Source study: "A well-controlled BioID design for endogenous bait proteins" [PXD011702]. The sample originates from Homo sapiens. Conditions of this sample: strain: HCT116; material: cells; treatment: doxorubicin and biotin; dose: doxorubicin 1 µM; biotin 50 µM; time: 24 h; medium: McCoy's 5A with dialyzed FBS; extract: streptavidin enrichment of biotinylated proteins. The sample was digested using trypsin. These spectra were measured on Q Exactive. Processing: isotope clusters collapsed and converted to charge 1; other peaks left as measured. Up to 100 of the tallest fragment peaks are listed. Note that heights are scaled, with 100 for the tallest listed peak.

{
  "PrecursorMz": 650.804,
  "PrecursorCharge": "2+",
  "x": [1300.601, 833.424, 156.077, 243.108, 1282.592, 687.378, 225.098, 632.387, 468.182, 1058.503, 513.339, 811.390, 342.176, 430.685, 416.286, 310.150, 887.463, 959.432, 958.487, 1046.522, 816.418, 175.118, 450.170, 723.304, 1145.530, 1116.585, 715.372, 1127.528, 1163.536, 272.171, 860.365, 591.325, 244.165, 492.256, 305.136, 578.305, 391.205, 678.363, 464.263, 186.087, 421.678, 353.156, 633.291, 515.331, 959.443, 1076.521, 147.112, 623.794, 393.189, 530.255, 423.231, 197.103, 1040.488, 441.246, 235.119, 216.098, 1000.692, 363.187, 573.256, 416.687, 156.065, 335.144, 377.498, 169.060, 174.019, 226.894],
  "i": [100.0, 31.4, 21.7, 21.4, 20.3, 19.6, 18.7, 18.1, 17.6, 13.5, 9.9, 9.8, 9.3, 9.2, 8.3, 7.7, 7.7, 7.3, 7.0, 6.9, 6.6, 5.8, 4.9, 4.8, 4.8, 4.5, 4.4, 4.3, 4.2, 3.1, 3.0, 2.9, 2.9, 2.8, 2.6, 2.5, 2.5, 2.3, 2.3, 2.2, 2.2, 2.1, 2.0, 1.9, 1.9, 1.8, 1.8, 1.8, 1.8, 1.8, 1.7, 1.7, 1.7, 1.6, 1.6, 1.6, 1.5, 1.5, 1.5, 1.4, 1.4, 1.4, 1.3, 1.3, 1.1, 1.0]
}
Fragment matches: 156.077 [y1]; 197.103 [a2]; 216.098 [internal-SQ]; 225.098 [b2]; 243.108 [y2]; 335.144 [b3-H2O]; 342.176 [y3]; 353.156 [b3]; 393.189 [internal-PGTH]; 421.678 [b8-H2O++]; 423.231 [y4-H2O]; 430.685 [b8++]; 441.246 [y4]; 450.170 [b4-H2O]; 468.182 [b4]; 492.256 [internal-PGTHV]; 578.305 [y5]; 591.325 [internal-PGTHVV]; 723.304 [b7]; 833.424 [y8]; 860.365 [b8]; 959.432 [b9]; 1040.488 [b10-H2O]; 1058.503 [b10]; 1127.528 [b11-H2O]; 1145.530 [b11]; 1163.536 [y11]; 1300.601 [prec]
Candidate sequences: {"HSQDPGTHVVSH": "99%"}
Modifications: none
Theoretical neutral mass: 1299.5956 Da
Explained intensity: 62%
Protein: Nucleolar protein 11 (NOL11, Q9H8H0)
Organism: Homo sapiens
Observed mass: 1299.593 Da
Order not fixed by the main ion series: P5-T7